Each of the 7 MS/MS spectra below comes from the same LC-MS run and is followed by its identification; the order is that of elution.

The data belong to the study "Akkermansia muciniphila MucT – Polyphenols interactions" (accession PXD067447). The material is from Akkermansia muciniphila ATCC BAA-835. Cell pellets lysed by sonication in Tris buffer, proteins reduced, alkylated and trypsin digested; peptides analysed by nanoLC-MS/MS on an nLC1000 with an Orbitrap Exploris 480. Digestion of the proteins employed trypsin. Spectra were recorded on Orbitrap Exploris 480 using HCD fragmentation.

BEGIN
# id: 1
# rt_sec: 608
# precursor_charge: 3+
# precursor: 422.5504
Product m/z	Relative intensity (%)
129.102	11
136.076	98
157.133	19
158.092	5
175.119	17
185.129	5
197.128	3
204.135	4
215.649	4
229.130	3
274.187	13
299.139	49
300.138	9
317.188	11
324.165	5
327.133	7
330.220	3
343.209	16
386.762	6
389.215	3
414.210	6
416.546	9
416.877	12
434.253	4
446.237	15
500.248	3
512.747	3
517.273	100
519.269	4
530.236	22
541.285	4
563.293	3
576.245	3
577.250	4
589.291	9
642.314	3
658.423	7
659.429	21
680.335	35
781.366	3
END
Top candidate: QLDKSMEKMR (90%)
Cleavages seen: 5 of 9; Measured neutral mass: 1264.629 Da
Fragment matches: y1-NH3 at 158.092; y1 at 175.119; prec-H2O³⁺ at 416.546; prec-NH3³⁺ at 416.877; y3 at 434.253; y8²⁺ at 512.747; y4 at 563.293; y6 at 781.366

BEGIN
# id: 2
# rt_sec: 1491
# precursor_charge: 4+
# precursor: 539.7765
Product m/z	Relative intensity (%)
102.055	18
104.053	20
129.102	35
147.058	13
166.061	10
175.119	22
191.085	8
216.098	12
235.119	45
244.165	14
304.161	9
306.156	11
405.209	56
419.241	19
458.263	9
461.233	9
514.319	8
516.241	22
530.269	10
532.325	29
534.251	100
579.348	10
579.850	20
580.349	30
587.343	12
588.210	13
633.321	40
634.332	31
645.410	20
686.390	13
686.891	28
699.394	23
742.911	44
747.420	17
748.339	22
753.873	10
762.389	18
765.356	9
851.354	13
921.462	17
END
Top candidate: PHALLLKYPGTNCDVETER (99%)
Cleavages seen: 12 of 18; Measured neutral mass: 2155.077 Da
Fragment matches: imm(E) at 102.055; y1 at 175.119; int. TN at 216.098; b2 at 235.119; y2 at 304.161; b3 at 306.156; y3 at 405.209; b4 at 419.241; y4-H2O at 516.241; b5 at 532.325; y4 at 534.251; b11-H2O²⁺ at 587.343; int. PGTNCD at 588.210; y5 at 633.321; b6 at 645.410; y6 at 748.339; b14-NH3²⁺ at 753.873; b14²⁺ at 762.389; y7 at 851.354

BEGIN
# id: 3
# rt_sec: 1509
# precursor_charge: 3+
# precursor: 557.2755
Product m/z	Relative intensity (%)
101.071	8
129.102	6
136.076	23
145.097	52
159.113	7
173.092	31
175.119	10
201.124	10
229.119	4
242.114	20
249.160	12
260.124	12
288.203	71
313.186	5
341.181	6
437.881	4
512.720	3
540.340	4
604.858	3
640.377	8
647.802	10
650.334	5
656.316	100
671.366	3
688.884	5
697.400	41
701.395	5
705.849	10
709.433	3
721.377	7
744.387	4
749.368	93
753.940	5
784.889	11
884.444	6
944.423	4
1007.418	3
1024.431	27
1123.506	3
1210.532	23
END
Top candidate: TAWFGIDFGRETNR (90%)
Cleavages seen: 4 of 13; Measured neutral mass: 1668.805 Da
Fragment matches: a2 at 145.097; b2 at 173.092; y1 at 175.119; int. ID-CO at 201.124; int. ID at 229.119; y11-NH3²⁺ at 647.802; y11²⁺ at 656.316; y12²⁺ at 749.368; y13²⁺ at 784.889

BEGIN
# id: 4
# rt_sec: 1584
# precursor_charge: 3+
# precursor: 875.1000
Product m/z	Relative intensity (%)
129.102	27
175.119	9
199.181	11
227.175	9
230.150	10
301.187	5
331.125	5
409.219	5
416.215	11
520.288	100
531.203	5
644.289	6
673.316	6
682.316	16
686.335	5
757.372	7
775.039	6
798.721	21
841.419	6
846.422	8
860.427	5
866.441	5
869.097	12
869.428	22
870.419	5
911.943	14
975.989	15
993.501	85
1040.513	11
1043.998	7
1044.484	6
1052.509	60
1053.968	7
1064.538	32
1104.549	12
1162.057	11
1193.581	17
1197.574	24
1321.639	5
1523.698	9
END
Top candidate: TKADQEKMSNALGRLSEEDPTFR (90%)
Cleavages seen: 10 of 22; Measured neutral mass: 2622.278 Da
Fragment matches: y1 at 175.119; b2 at 230.150; b3 at 301.187; b4 at 416.215; y4 at 520.288; b6 at 673.316; b14-NH3²⁺ at 757.372; y20³⁺ at 775.039; y21³⁺ at 798.721; y22³⁺ at 841.419; y15²⁺ at 846.422; prec-H2O³⁺ at 869.097; prec-NH3³⁺ at 869.428; y16²⁺ at 911.943; y17²⁺ at 975.989; y18²⁺ at 1040.513; b19-NH3²⁺ at 1043.998; b19²⁺ at 1052.509; y19²⁺ at 1104.549; y20²⁺ at 1162.057; y21²⁺ at 1197.574

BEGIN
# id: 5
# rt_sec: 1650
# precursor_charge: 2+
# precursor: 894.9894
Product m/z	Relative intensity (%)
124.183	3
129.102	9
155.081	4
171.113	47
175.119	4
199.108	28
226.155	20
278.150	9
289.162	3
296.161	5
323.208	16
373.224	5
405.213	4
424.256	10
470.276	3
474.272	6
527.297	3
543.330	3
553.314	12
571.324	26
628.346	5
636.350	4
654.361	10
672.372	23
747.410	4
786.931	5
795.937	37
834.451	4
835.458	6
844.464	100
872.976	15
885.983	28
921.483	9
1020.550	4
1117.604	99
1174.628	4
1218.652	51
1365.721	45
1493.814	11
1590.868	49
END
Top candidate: TPPKFTPVSTTMLVNR (99%)
Cleavages seen: 11 of 15; Measured neutral mass: 1787.964 Da
Fragment matches: a2 at 171.113; y1 at 175.119; b2 at 199.108; int. PK at 226.155; b3-H2O at 278.150; y2 at 289.162; b3 at 296.161; int. PPK at 323.208; int. PKF at 373.224; b4 at 424.256; int. PPKF at 470.276; int. PKFT at 474.272; a5 at 543.330; b5-H2O at 553.314; b5 at 571.324; b6-H2O at 654.361; b6 at 672.372; y13²⁺ at 747.410; y14-H2O²⁺ at 786.931; y14²⁺ at 795.937; y7 at 834.451; y15-H2O²⁺ at 835.458; y15²⁺ at 844.464; prec-H2O²⁺ at 885.983; y8 at 921.483; y9 at 1020.550; y10 at 1117.604; y11 at 1218.652; y12 at 1365.721; y13 at 1493.814; y14 at 1590.868

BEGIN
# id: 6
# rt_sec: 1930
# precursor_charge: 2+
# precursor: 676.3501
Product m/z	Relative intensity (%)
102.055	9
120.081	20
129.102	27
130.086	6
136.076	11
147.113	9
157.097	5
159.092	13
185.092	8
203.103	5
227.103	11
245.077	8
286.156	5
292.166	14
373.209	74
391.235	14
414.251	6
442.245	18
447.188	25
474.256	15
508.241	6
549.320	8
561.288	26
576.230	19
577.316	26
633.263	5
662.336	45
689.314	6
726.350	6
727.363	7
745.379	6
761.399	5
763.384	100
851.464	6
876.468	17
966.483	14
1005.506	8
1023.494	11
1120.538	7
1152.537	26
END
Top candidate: GSLQDSTVELFR (90%)
Cleavages seen: 3 of 11; Measured neutral mass: 1350.686 Da
Fragment matches: imm(E) at 102.055; imm(F) at 120.081; b7 at 689.314; y7 at 851.464; y8 at 966.483
Likely also present: YKVWPSFDEITTSTPEK (3+), giving y1 at 147.113; b2 at 292.166; y3 at 373.209; b3 at 391.235; y4 at 474.256; y5 at 561.288; b4 at 577.316; y6 at 662.336; b6 at 761.399; y7 at 763.384; y8 at 876.468; y9 at 1005.506; b8 at 1023.494; y10 at 1120.538; b9 at 1152.537

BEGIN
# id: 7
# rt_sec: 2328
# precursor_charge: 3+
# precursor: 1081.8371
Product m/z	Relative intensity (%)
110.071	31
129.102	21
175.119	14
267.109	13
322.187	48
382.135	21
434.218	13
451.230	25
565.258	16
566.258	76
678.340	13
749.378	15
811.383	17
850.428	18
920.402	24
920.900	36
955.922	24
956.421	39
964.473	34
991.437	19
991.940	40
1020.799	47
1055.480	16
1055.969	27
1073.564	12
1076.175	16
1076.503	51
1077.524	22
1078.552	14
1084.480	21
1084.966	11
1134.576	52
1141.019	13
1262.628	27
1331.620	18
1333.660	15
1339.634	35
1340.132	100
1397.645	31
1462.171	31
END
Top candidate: ALHEDPSNDRGSLSAACDAAQGLNTALMQMR (99%)
Cleavages seen: 15 of 30; Measured neutral mass: 3242.489 Da
Fragment matches: imm(H) at 110.071; y1 at 175.119; int. HE at 267.109; b3 at 322.187; int. HED at 382.135; y3 at 434.218; b4 at 451.230; y4 at 565.258; b5 at 566.258; y5 at 678.340; y6 at 749.378; b16²⁺ at 811.383; y7 at 850.428; b18²⁺ at 920.402; b18²⁺ 13C at 920.900; b19²⁺ at 955.922; b19²⁺ 13C at 956.421; y8 at 964.473; b20²⁺ at 991.437; b20²⁺ 13C at 991.940; y10 at 1134.576; y11 at 1262.628; b27-NH3²⁺ at 1331.620; y12 at 1333.660; y26²⁺ at 1339.634; b27²⁺ at 1340.132